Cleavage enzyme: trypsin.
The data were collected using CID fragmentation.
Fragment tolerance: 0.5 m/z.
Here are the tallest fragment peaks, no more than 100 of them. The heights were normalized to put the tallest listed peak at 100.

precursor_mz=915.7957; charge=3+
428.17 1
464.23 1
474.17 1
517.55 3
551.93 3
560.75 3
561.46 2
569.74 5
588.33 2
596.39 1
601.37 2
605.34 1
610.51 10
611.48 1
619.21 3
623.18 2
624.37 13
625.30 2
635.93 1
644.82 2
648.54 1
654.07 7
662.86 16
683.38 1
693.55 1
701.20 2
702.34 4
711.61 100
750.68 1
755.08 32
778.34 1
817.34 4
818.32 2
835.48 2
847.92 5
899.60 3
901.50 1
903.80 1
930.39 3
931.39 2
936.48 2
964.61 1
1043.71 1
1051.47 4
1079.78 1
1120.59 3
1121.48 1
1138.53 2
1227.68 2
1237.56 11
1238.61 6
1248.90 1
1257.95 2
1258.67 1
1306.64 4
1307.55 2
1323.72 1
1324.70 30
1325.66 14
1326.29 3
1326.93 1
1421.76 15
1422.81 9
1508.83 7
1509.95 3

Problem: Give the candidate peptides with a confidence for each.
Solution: [TMT6plex]-SFC[Carbamidomethyl]PGGTDSVSPPPSIITQENLGR - confident

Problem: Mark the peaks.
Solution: 569.74: b9^2 | 610.51: b10-18^2 | 624.37: b3 | 625.30: b3 iso1 | 662.86: y12^2 | 711.61: y13^2 or b12^2 | 755.08: y14^2 | 847.92: y16^2 | 899.60: b16-18^2 | 930.39: y8 | 1051.47: b8 | 1120.59: b9-18 | 1121.48: b9-18 iso1 | 1237.56: b10 | 1238.61: b10 iso1 | 1324.70: y12 | 1325.66: y12 iso1 | 1421.76: y13 | 1422.81: y13 iso1 | 1508.83: y14 | 1509.95: y14 iso1

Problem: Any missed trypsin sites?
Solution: No missed sites.